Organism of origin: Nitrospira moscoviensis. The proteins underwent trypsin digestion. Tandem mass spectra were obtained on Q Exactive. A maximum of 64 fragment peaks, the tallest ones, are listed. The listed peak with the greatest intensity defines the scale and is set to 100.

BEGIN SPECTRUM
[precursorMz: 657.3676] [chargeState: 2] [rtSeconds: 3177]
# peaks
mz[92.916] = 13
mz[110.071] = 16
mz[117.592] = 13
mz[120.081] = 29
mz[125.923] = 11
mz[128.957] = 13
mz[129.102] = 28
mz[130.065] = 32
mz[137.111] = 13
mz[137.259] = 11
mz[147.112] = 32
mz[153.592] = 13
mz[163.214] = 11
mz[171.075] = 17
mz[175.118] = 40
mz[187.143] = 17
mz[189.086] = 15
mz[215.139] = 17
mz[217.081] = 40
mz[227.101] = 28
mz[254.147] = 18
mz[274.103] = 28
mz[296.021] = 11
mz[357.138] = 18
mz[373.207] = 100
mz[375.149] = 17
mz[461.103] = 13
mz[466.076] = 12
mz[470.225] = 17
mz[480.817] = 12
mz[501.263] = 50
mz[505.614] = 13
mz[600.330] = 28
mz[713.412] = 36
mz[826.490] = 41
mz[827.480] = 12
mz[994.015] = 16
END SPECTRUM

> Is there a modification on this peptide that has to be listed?
No modification to report.

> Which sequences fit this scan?
TDGTLILVGAPEK (0.99)

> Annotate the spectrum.
373.207 y3, 501.263 y5, 826.490 y8, 217.081 b2, 713.412 y7, 147.112 y1, 600.330 y6, 227.101 internal-PE, 274.103 b3, 129.102 y1-H2O, 357.138 b4-H2O, 470.225 b5-H2O, 187.143 internal-TL-CO, 215.139 internal-TL, 375.149 b4, 189.086 a2

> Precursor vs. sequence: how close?
Calc. m/z 657.3692, error -2.4 ppm.

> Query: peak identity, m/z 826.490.
The m/z 826.490 peak is y8, meaning the last 8 residues (ILVGAPEK), charge 1+.

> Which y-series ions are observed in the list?
y1, y3, y5, y6, y7 and y8.

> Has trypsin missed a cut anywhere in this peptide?
None present.